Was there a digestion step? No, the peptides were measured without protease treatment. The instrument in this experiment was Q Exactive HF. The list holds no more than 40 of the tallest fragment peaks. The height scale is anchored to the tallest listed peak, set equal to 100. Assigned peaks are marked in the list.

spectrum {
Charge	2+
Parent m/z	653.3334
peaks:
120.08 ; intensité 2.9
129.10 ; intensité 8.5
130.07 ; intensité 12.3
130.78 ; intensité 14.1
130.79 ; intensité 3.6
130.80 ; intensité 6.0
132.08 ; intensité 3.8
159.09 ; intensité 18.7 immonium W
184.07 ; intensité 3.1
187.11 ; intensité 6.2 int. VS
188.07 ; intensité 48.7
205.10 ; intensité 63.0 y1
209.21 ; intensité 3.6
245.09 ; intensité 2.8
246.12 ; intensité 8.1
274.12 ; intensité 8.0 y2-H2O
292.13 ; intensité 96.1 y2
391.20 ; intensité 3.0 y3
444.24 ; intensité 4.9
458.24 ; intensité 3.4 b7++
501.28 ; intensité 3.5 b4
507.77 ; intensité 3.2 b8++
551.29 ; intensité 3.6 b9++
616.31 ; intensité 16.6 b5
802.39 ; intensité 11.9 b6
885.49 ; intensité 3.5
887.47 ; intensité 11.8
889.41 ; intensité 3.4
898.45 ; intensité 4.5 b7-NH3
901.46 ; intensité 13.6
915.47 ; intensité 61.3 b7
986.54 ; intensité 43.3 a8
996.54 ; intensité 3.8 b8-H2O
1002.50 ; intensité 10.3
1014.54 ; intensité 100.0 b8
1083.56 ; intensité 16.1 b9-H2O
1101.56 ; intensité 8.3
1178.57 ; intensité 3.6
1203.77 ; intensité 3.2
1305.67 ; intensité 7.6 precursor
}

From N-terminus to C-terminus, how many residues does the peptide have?
Number of residues: 10.

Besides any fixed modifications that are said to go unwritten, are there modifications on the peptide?
None to report.

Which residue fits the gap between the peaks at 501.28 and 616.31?
Gap: 115.03 | Match: aspartate (D) | Residue mass: 115.03

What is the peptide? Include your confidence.
KTRDDWLVSW [0.99]

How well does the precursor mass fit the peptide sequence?
The m/z calculates to 653.3329, so the error is +0.7 ppm.

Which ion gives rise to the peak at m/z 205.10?
m/z 205.10, ion y1, the last residue (W), charge 1+.